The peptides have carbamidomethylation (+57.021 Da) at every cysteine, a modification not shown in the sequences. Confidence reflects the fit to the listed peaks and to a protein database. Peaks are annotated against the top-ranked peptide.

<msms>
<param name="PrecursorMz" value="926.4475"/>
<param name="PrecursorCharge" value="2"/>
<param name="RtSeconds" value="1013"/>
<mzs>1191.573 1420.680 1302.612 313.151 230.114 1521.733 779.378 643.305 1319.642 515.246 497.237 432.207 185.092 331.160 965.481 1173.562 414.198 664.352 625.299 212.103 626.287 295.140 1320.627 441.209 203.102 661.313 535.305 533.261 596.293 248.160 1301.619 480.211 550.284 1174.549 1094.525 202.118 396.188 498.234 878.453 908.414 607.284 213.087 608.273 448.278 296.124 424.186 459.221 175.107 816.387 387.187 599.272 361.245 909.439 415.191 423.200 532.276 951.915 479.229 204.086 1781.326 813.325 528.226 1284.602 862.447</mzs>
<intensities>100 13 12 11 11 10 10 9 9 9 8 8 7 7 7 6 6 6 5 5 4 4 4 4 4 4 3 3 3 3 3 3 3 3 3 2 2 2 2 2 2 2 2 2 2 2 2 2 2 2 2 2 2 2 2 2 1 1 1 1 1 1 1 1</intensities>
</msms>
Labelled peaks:
* 175.107 = a2
* 185.092 = b2-H2O
* 202.118 = internal TQ-CO
* 203.102 = b2
* 212.103 = internal TQ-H2O
* 230.114 = internal TQ
* 248.160 = y2
* 313.151 = b3-H2O
* 331.160 = b3
* 361.245 = y3
* 414.198 = b4-H2O
* 415.191 = b4-NH3
* 432.207 = b4
* 448.278 = y4
* 459.221 = internal QTTQ
* 515.246 = b5-H2O
* 533.261 = b5
* 535.305 = y5
* 596.293 = y11²⁺
* 643.305 = b6-H2O
* 661.313 = b6
* 664.352 = y6
* 779.378 = y7
* 816.387 = y15-H2O²⁺
* 878.453 = y8
* 965.481 = y9
* 1094.525 = y10
* 1173.562 = y11-H2O
* 1174.549 = y11-NH3
* 1191.573 = y11
* 1301.619 = y12-H2O
* 1302.612 = y12-NH3
* 1319.642 = y12
* 1420.680 = y13
* 1521.733 = y14
Plausible peptides:
1) TTQTTQPESVDESSLTK: almost certain
Chemical formula: C75H126N20O34; Theoretical neutral mass: 1850.8745 Da; Precursor error: +3.2 ppm; Share of listed intensity explained: 80%; Bonds covered: 14 of 16; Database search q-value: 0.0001; Protein: Lysophospholipid acyltransferase LPEAT1 isoform X1 (LOC107807019, A0A1S4BD45); Location: 12-28; Residues whose order the peaks leave open: T16-K17

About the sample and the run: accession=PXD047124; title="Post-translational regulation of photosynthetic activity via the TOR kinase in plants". This sample is of Nicotiana benthamiana origin. Conditions of this sample: material: leaf; treatment: biotin labelling; extract: streptavidin enrichment of biotinylated proteins. Protease used: trypsin. Instrument = Q Exactive; fragmentation = HCD.